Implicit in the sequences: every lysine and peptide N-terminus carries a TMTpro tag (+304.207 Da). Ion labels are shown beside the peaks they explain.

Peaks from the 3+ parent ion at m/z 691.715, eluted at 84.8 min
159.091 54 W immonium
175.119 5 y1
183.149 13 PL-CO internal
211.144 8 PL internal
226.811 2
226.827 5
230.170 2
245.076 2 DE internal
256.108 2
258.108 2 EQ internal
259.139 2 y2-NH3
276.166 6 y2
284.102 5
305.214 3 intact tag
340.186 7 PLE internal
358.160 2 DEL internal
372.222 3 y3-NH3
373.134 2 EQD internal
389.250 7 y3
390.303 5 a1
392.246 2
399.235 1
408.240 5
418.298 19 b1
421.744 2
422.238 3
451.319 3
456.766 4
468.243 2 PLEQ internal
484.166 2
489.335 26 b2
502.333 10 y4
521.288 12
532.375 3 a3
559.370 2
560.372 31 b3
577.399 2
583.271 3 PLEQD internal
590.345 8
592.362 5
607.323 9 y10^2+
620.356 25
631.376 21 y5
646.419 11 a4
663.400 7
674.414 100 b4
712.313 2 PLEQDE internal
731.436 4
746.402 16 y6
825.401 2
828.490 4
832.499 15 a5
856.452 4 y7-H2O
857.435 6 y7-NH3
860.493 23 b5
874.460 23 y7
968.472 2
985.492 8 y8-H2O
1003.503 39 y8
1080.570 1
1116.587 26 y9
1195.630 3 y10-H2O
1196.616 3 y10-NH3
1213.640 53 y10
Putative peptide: LAANWPLEQDELLTR - firm
Mods: only the fixed ones | Elemental formula: C87[13C]7H150N22[15N]2O28 | Matched intensity: 84% | Backbone bonds with an ion: 14 of 14 | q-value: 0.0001 | Observed mass: 2072.123 Da | Order not shown by the fragments: none

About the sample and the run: The digestion used trypsin. Acquisition was done on Orbitrap Fusion Lumos.